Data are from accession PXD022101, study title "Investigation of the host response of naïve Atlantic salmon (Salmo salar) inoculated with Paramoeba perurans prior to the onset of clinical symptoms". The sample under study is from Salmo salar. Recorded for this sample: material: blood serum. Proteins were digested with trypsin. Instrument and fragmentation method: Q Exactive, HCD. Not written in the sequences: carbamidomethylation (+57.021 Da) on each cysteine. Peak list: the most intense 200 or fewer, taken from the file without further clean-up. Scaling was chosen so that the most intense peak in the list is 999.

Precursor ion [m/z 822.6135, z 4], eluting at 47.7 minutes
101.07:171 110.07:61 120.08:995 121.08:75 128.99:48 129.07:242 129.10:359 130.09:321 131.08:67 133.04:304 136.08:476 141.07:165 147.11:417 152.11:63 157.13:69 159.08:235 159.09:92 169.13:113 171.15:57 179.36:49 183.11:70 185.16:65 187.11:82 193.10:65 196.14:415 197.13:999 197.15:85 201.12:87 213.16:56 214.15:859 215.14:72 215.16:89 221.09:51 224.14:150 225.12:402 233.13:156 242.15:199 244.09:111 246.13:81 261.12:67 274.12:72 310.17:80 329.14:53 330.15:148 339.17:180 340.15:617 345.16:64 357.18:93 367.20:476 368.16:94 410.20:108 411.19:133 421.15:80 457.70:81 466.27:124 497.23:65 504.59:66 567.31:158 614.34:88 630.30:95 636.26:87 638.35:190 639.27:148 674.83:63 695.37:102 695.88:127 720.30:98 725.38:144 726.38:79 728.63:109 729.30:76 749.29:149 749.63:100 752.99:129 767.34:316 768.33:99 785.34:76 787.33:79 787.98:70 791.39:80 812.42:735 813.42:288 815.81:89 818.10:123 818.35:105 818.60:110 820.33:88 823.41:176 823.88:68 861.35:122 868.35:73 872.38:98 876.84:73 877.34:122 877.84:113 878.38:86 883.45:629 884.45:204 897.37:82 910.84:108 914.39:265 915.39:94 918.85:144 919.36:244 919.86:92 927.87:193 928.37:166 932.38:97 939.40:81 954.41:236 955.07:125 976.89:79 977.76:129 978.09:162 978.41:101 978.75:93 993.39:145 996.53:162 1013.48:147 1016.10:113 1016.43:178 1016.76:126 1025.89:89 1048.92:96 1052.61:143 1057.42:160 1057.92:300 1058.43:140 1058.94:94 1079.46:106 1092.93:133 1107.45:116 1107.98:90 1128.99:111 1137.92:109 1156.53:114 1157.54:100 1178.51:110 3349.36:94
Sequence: QLDAGGDQFVVGANMNDTPYCLASSATVGYK and a calcium ion in place of two protons (+37.947 Da), position not fixed by the fragments
Confidence in the match: 0.90
Protein: Fish-egg lectin isoform X1 (fel, A0ABM3F1X3) | Organism: Salmo salar
Explained peaks: 120.08: imm(F) | 214.15: a2 | 812.42: y8 | 883.45: y9 | 340.15: b3-NH3 | 136.08: imm(Y) | 367.20: y3 | 147.11: y1 | 225.12: b2-NH3 | 129.10: y1-H2O | 130.09: y1-NH3 | 767.34: b8-H2O | 133.04: imm(C(cam)) | 813.42: y8+i | 914.39: b9-H2O | 129.07: internal-AG | 159.08: internal-AS | 884.45: y9+i | 242.15: b2 | 638.35: y6 | 339.17: b3-H2O | 101.07: a1 | 141.07: internal-AS-H2O | 996.53: y10 | 567.31: y5 | 233.13: internal-PY-CO | 224.14: b2-H2O | 639.27: b7-H2O | 1013.48: b10-H2O | 725.38: y7 | 411.19: b4-NH3 | 466.27: y4 | 818.10: prec-H2O⁴⁺ | 1128.99: y21²⁺ | 244.09: internal-DQ | 1178.51: y22²⁺ | 818.60: prec-NH3⁴⁺+i | 410.20: b4-H2O | 1079.46: y20²⁺ | 818.35: prec-NH3⁴⁺ | 357.18: b3 | 215.16: a2+i | 201.12: internal-TV | 246.13: internal-CL-CO | 310.17: y2 | 421.15: internal-PYC | 726.38: y7+i | 785.34: b8 | 121.08: imm(F)+i | 274.12: internal-CL | 183.11: internal-TV-H2O | 261.12: internal-PY | 131.08: internal-AS-CO | 193.10: internal-GY-CO | 345.16: internal-CLA | 221.09: internal-GY